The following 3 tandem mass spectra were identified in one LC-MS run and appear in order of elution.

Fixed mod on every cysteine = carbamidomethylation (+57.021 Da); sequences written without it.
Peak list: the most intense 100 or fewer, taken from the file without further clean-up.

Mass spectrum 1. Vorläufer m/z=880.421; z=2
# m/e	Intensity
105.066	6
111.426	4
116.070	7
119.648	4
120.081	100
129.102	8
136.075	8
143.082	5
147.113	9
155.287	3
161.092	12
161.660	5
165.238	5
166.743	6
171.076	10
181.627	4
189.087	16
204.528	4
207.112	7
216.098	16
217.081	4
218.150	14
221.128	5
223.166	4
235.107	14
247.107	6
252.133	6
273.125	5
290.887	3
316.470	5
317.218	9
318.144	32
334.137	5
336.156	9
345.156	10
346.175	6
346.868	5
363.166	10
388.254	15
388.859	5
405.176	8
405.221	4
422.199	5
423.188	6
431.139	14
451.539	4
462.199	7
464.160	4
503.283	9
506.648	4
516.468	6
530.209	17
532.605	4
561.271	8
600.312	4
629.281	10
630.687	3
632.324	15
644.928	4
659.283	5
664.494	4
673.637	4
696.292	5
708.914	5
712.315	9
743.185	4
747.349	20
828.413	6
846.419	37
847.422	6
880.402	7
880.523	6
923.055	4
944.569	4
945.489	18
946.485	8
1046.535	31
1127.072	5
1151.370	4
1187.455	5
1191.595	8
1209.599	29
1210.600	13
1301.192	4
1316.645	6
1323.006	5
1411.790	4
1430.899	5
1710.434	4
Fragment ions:
mz,ion
147.113,y1
218.150,y2
317.218,y3
388.254,y4
503.283,y5
632.324,y6
747.349,y7
846.419,y8
945.489,y9
1046.535,y10
1209.599,y11
189.087,b2
336.156,b3
423.188,b4
129.102,y1-18
828.413,y8-18
1191.595,y11-18
171.076,b2-18
318.144,b3-18
405.176,b4-18
696.292,b6-18
161.092,a2
207.112,internal FS-28
216.098,internal SQ
235.107,internal FS
345.156,internal FSQ-18
363.166,internal FSQ
431.139,internal DEN[+0.9840]A
120.081,immonium F
136.075,immonium Y
847.422,y8 iso1
946.485,y9 iso1
1210.600,y11 iso1
Ranking:
1. STFSQYTVVDEN[+0.9840]AVAK - 0.99
Matched intensity: 65%

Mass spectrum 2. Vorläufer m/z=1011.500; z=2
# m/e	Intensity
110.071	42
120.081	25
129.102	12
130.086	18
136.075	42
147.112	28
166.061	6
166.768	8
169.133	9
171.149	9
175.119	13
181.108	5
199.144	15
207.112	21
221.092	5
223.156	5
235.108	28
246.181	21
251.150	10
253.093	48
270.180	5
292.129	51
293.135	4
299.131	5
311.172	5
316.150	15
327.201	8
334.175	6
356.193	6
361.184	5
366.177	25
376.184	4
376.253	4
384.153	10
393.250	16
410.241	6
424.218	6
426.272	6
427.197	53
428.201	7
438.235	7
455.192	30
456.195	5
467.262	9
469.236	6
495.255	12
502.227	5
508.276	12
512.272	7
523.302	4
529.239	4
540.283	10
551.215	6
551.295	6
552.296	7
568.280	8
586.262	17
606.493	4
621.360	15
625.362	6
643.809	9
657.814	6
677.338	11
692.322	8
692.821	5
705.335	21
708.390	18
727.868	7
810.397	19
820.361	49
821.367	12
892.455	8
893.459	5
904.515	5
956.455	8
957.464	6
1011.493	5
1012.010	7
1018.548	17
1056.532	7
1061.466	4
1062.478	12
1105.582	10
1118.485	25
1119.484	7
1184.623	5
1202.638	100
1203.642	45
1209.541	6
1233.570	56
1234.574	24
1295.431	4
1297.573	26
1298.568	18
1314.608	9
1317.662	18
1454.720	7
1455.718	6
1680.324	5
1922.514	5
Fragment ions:
mz,ion
147.112,y1
246.181,y2
393.250,y3
508.276,y4
621.360,y5
708.390,y6
904.515,y8
1018.548,y10
1105.582,y11
1202.638,y12
1317.662,y13
1454.720,y14
727.868,y14^2
235.108,b2
292.129,b3
455.192,b4
568.280,b5
705.335,b6
820.361,b7
1061.466,b10
1118.485,b11
1314.608,b13
657.814,b13^2
129.102,y1-18
130.086,y1-17
1184.623,y12-18
692.322,b14-18^2
207.112,a2
427.197,a4
540.283,a5
677.338,a6
1011.493,precursor^2
221.092,internal YG
223.156,internal IH-28
251.150,internal IH
253.093,internal HD
311.172,internal GGPV
316.150,internal SLD
334.175,internal GYI
366.177,internal IHD
376.184,internal LDF
384.153,internal YGY
495.255,internal PSGGPV
512.272,internal PVSLD
529.239,internal YIHD
110.071,immonium H
120.081,immonium F
136.075,immonium Y
293.135,b3 iso1
428.201,a4 iso1
456.195,b4 iso1
692.821,b14-18^2 iso1
821.367,b7 iso1
1119.484,b11 iso1
1203.642,y12 iso1
1455.718,y14 iso1
Ranking:
1. AYGYIHDPSGGPVSLDFVK - 0.99
Matched intensity: 71%

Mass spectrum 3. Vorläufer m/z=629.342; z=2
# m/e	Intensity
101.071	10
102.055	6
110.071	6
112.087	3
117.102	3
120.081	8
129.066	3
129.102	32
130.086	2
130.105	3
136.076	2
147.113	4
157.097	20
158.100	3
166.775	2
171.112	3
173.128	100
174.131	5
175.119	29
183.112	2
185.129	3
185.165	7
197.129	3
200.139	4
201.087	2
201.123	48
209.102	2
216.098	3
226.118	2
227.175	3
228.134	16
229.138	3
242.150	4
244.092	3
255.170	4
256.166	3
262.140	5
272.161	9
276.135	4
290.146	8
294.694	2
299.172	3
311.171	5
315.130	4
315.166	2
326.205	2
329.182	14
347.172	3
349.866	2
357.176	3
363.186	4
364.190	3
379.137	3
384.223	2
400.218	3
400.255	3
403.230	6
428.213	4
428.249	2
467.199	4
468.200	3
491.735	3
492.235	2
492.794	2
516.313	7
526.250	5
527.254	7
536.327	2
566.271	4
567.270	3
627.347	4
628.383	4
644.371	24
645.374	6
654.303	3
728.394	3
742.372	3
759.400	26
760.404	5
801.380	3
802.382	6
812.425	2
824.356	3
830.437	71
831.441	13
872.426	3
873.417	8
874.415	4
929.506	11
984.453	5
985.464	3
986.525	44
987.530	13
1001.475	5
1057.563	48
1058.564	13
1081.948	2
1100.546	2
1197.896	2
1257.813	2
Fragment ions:
mz,ion
175.119,y1
290.146,y2
403.230,y3
516.313,y4
644.371,y5
759.400,y6
830.437,y7
929.506,y8
986.525,y9
1057.563,y10
201.123,b2
272.161,b3
329.182,b4
428.249,b5
742.372,b8
627.347,y5-17
812.425,y7-18
183.112,b2-18
311.171,b4-18
173.128,a2
400.255,a5
129.066,internal AG
129.102,internal GV-28
157.097,internal GV
171.112,internal VA
185.129,internal LA
216.098,internal N[+0.9840]Q-28
227.175,internal LL
228.134,internal AGV
242.150,internal QL
244.092,internal N[+0.9840]Q
299.172,internal AGVA
315.130,internal AN[+0.9840]Q
357.176,internal N[+0.9840]QL
428.213,internal AN[+0.9840]QL
101.071,immonium Q
112.087,immonium R-17
130.105,internal GV-28 iso1
158.100,internal GV iso1
174.131,a2 iso1
229.138,internal AGV iso1
645.374,y5 iso1
760.404,y6 iso1
831.441,y7 iso1
987.530,y9 iso1
1058.564,y10 iso1
Ranking:
1. SLAGVAN[+0.9840]QLLDR - 0.99
Matched intensity: 77%

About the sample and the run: Sample species: Homo sapiens. Recorded for this sample: clinical group: histologically normal; time: adult; material: liver; extract: basic reversed-phase peptide fractionation; method: basic reversed-phase fractionation, LTQ Orbitrap Velos; fraction: 20. Ion dissociation was performed by HCD.